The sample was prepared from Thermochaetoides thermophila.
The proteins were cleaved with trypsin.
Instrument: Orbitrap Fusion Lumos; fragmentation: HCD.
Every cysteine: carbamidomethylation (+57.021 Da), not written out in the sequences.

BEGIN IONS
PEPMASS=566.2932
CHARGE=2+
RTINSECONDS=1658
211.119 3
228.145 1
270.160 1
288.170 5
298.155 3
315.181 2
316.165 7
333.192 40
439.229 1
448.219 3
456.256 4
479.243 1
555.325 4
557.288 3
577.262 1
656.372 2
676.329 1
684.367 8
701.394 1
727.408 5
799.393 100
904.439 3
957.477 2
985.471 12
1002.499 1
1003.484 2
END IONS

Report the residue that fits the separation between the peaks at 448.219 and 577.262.
The difference is 129.043, which corresponds to glutamate (E), residue mass 129.043.

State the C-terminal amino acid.
Residue: lysine (K).

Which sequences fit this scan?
{"ARVEVEDWK": "99%"}

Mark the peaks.
y2 333.192 | y3 448.219 | y4 577.262 | y5 676.329 | y7 904.439 | b2 228.145 | b4 456.256 | b5 555.325 | b6 684.367 | b7 799.393 | b8 985.471 | y2-H2O 315.181 | y2-NH3 316.165 | b2-NH3 211.119 | b4-NH3 439.229 | a6 656.372 | a8 957.477 | p-H2O 2+ 557.288

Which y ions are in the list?
y2, y3, y4, y5 and y7.

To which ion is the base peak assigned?
You are looking at b7 at m/z 799.393, which corresponds to the first 7 residues (ARVEVED), charge 1+.

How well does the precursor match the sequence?
Taking 566.2933 as the calculated m/z, the error equals -0.2 ppm.

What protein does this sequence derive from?
2-oxoisovalerate dehydrogenase subunit alpha (CTHT_0043530, G0S8V2, Chaetomium thermophilum), residues 359 to 367.